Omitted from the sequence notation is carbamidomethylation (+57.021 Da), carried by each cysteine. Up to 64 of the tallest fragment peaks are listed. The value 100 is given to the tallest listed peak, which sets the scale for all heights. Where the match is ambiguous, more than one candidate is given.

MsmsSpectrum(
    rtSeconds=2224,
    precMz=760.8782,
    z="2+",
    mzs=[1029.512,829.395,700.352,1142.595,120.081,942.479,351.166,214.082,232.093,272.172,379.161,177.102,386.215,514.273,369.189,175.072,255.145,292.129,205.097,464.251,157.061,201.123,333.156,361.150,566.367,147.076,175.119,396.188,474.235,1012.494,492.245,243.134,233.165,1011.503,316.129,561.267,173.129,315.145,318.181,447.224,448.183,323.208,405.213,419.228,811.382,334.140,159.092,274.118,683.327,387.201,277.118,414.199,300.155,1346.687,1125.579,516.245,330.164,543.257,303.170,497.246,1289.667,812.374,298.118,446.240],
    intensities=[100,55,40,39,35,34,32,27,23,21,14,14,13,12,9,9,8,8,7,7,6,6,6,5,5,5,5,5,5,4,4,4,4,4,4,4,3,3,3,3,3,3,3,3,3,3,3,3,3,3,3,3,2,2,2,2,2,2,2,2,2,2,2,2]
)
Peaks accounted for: 120.081 imm F, 147.076 a2, 157.061 b2-H2O, 159.092 imm W, 173.129 LS-CO internal, 175.072 b2, 175.119 y1, 177.102 GF-CO internal, 201.123 LS internal, 205.097 GF internal, 214.082 b3-H2O, 232.093 b3, 243.134 IE internal, 255.145 y2-NH3, 272.172 y2, 274.118 SGF-H2O internal, 292.129 SGF internal, 298.118 EW-H2O internal, 315.145 WQ internal, 316.129 EW internal, 318.181 GFL internal, 330.164 SIE internal, 351.166 a4, 361.150 b4-H2O, 369.189 y3-NH3, 379.161 b4, 386.215 y3, 405.213 SGFL internal, 464.251 a5, 474.235 b5-H2O, 492.245 b5, 497.246 y4-NH3, 514.273 y4, 516.245 SIEW internal, 561.267 b6-H2O, 683.327 y5-NH3, 700.352 y5, 811.382 y6-H2O, 812.374 y6-NH3, 829.395 y6, 942.479 y7, 1011.503 y8-H2O, 1012.494 y8-NH3, 1029.512 y8, 1125.579 y9-NH3, 1142.595 y9, 1289.667 y10, 1346.687 y11
Putative IDs:
1) SSGFLSIEWQNPR (prob. 99%)
Mods: none
Molecular formula: C68H101N19O21
Theoretical neutral mass: 1519.7419 Da
Precursor mass error: -0.1 ppm
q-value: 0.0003
Order not fixed by the main ion series: none

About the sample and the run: The proteins were cleaved with trypsin. Spectrometer: Q Exactive.